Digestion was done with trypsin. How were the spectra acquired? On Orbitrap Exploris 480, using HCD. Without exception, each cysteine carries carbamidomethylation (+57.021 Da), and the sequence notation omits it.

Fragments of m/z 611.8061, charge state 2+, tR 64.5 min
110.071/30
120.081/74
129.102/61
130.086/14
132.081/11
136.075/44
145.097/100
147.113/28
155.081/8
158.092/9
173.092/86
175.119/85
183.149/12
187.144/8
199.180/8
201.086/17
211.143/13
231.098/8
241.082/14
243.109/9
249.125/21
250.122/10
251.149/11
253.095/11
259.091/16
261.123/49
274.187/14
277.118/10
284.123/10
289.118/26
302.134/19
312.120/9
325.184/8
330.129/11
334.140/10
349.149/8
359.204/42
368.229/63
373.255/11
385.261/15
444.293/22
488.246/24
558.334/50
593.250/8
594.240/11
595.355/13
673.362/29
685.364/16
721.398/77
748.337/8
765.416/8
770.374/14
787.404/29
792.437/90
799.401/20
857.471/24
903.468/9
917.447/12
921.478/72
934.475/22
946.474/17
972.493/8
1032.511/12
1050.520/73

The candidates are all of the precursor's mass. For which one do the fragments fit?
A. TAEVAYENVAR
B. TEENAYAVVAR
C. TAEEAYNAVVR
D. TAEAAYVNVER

C. Matches among the b and y ions: 5 for A, 3 for B, 11 for C and 5 for D.

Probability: 99%
What each peak is: 136.08 [imm(Y)], 145.10 [a2], 155.08 [b2-H2O], 158.09 [y1-NH3], 173.09 [b2], 175.12 [y1], 201.09 [int(AE)], 231.10 [int(EE-CO)], 241.08 [int(EE-H2O)], 259.09 [int(EE)], 274.19 [y2], 284.12 [b3-H2O], 302.13 [b3], 312.12 [int(AEE-H2O)], 330.13 [int(AEE)], 349.15 [int(AYN)], 373.26 [y3], 444.29 [y4], 558.33 [y5], 721.40 [y6], 792.44 [y7], 903.47 [y8-H2O], 921.48 [y8], 1032.51 [y9-H2O], 1050.52 [y9]